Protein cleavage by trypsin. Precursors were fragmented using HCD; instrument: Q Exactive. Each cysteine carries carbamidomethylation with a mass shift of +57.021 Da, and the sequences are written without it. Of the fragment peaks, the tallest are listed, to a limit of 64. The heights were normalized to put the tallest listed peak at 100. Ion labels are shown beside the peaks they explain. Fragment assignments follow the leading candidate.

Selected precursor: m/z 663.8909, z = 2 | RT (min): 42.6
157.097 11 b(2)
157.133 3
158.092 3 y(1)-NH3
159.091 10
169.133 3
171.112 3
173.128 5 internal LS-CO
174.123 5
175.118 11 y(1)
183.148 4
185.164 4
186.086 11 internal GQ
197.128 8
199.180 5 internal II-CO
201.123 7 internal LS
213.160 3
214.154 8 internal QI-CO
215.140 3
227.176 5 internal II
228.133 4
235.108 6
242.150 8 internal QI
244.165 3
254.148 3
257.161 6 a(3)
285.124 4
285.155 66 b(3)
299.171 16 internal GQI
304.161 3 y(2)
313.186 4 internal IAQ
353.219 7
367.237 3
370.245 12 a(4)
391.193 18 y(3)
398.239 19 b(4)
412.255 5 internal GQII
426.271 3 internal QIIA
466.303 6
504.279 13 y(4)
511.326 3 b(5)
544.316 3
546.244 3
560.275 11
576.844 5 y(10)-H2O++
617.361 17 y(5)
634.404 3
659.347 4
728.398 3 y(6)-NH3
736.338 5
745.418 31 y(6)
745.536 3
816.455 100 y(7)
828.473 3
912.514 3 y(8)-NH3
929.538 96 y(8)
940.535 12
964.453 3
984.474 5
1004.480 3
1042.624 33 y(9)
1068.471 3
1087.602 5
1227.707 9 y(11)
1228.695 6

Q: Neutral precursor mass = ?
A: Neutral mass: 1325.767 Da; formula: (m/z − 1.00728) × 2.

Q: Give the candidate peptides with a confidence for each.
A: VGQIIAQLLSER - almost certain

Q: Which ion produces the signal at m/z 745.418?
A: The peak at m/z 745.418 is the ion y(6), which here means the last 6 residues (QLLSER), charge 1+.